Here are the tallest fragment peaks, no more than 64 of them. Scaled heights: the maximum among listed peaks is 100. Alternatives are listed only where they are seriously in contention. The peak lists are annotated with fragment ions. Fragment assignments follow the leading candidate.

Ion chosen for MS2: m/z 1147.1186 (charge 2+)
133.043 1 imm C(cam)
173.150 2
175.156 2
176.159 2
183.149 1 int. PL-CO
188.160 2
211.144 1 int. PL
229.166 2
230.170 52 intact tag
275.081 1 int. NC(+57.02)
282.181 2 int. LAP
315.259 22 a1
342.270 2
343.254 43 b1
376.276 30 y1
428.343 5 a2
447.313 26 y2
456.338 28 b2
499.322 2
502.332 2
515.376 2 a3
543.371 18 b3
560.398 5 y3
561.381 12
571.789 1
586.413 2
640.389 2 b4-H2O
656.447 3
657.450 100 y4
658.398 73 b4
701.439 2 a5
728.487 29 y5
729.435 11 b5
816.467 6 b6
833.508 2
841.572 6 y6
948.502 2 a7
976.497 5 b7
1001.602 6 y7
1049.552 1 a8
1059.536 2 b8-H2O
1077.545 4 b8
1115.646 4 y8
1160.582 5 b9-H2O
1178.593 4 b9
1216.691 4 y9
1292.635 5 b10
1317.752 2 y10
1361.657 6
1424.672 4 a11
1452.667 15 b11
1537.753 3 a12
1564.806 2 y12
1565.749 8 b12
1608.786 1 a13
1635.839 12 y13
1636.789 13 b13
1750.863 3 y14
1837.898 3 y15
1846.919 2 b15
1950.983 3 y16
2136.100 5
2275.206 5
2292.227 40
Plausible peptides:
- (+229.16)-IISN(+0.98)ASC(+57.02)TTNC(+57.02)LAPLAK(+229.16) (confidence 0.99)
Elemental formula: C92[13C]8H171N23[15N]2O31S2 | Intensity explained: 86% | Backbone bonds with an ion: 16 of 16 | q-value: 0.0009 | Protein match: Glyceraldehyde-3-phosphate dehydrogenase (GAPDH, P04406) | Residues: 146-162

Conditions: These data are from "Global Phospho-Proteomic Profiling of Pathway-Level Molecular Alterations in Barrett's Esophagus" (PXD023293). The biological material was derived from Homo sapiens. Sample details: material: esophageal biopsy; multiplexed: Barrett's esophagus, paired adjacent normal and non-Barrett's control biopsies. Enzymatic digestion was performed using trypsin. Mass spectrometer used: Q Exactive HF-X. Where isotope peaks gave a fragment's charge, it was converted to its singly charged m/z.